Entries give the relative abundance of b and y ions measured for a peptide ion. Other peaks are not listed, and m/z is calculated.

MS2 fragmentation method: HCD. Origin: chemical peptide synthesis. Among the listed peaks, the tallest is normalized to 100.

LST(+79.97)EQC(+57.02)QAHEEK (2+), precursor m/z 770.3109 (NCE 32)
147.113	20	y1+
201.123	18	b2+
276.155	35	y2+
382.137	12	b3+
405.198	32	y3+
451.195	4	y7++
511.180	6	b4+
515.225	16	y8++
542.257	60	y4+
579.746	26	y9++
613.294	45	y5+
639.239	14	b5+
697.258	3	b11++
713.769	10	y11++
741.353	27	y6+
901.383	100	y7+
1029.442	58	y8+
1135.424	7	b9+
1158.484	50	y9+
1264.466	7	b10+
1339.498	2	y10+
1393.509	3	b11+

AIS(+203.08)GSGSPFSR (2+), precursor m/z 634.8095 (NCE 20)
185.128	100	b2+
475.240	6	b3+
506.272	34	y4+
593.304	19	y5+
650.326	38	y6+
737.358	31	y7+
794.379	56	y8+
1084.491	7	y9+

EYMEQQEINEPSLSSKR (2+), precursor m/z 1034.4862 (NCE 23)
175.119	18	y1+
293.113	11	b2+
303.214	4	y2+
390.246	10	y3+
424.154	7	b3+
477.278	19	y4+
553.196	9	b4+
590.362	6	y5+
677.394	5	y6+
681.255	9	b5+
758.392	19	y13++
774.447	100	y7+
809.313	12	b6+
822.913	22	y14++
888.433	32	y15++
903.489	25	y8+
938.356	25	b7+
969.965	17	y16++
1017.532	70	y9+
1051.440	21	b8+
1130.616	42	y10+
1165.483	9	b9+
1259.659	33	y11+
1294.526	31	b10+
1387.718	21	y12+
1478.610	2	b12+
1515.776	13	y13+
1591.694	3	b13+
1644.819	5	y14+
1893.854	3	b16+

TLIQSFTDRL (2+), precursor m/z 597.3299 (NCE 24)
132.102	30	y1+
215.139	97	b2+
328.223	31	b3+
403.230	7	y3+
433.722	10	y7++
456.282	19	b4+
490.264	67	y8++
504.278	19	y4+
531.783	61	b9++
651.346	39	y5+
738.378	100	y6+
866.437	87	y7+
979.521	64	y8+
1062.558	28	b9+